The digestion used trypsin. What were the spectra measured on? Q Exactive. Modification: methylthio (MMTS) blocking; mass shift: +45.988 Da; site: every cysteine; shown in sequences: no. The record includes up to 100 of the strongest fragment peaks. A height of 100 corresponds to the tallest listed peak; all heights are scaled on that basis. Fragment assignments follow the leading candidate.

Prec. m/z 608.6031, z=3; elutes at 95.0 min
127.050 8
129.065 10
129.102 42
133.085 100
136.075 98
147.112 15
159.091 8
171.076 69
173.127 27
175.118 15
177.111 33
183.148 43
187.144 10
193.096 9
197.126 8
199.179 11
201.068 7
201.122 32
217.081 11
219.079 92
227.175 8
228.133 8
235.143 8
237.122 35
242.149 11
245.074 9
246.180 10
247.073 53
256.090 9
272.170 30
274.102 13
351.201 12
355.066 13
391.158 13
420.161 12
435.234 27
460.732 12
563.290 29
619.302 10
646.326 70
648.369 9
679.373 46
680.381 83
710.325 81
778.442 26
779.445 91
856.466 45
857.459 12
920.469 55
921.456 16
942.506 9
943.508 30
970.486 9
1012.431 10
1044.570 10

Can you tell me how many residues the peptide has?
Length: 15 residues.

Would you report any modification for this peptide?
Yes (oxidation on M11).

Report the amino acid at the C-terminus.
It is arginine (R).

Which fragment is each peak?
136.08 Y immonium, 175.12 y1, 219.08 a2, 247.07 b2, 272.17 y2, 435.23 y3, 460.73 y7 2+, 563.29 y4, 646.33 y5-CH4SO, 710.33 y5, 856.47 y7-CH4SO, 920.47 y7

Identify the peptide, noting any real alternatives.
#1 DMIDEEGNPIM(ox)QYPR, probability 99%